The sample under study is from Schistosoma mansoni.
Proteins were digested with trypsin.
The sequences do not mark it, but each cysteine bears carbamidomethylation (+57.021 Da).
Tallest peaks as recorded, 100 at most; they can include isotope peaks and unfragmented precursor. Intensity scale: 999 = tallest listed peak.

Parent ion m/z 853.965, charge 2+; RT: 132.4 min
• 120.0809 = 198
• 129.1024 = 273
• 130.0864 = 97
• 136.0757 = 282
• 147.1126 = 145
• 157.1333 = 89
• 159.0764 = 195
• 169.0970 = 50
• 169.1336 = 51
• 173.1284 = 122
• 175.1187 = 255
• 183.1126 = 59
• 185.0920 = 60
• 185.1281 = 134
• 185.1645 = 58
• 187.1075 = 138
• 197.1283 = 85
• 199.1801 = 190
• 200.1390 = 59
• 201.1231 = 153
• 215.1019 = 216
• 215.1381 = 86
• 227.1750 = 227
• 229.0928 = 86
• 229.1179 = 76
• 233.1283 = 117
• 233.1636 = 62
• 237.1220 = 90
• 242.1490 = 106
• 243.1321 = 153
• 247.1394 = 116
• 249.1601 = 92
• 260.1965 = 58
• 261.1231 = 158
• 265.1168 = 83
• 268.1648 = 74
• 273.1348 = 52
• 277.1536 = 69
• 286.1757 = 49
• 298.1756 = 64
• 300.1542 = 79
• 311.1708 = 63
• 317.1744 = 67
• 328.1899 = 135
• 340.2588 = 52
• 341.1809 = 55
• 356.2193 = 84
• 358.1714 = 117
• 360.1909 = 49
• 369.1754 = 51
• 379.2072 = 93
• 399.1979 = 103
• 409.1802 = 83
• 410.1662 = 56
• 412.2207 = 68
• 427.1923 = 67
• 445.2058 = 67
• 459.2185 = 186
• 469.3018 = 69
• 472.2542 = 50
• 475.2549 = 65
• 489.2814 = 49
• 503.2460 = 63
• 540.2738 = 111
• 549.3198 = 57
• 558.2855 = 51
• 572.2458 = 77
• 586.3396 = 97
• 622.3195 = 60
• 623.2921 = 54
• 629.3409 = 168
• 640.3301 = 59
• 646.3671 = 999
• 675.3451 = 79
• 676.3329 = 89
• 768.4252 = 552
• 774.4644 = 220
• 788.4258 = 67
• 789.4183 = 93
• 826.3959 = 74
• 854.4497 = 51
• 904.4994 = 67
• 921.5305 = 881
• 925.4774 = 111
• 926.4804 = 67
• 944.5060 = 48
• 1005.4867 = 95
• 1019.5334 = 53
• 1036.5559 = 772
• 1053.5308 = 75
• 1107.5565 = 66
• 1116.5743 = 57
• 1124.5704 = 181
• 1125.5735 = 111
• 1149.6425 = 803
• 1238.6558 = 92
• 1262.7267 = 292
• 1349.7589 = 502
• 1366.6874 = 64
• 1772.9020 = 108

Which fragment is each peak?
y1 +R (175.1187) | y3 +GF (379.2072) | y5 +GL (549.3198) | y6 +P (646.3671) | y7 +K (774.4644) | y8 +F (921.5305) | y9 +D (1036.5559) | y10 +L (1149.6425) | y11 +L (1262.7267) | y12 +S (1349.7589) | b2 +TG (159.0764) | b4 +AQ (358.1714) | b5 +S (445.2058) | b6 +L (558.2855) | y6-NH3 (629.3409) | y8-NH3 (904.4994) | y9-NH3 (1019.5334) | b5-H2O (427.1923) | b6-H2O (540.2738) | internal SL-CO (173.1284) | internal SL-H2O (183.1126) | internal LL-CO (199.1801) | internal SL (201.1231) | internal LL (227.1750) | internal LD (229.1179) | internal PGL (268.1648) | internal PGLGF (472.2542) | imm. F (120.0809)

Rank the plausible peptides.
TGAQSLLDFKPGLGFR - 0.99

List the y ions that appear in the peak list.
y1, y3, y5, y6, y7, y8, y9, y10, y11 and y12.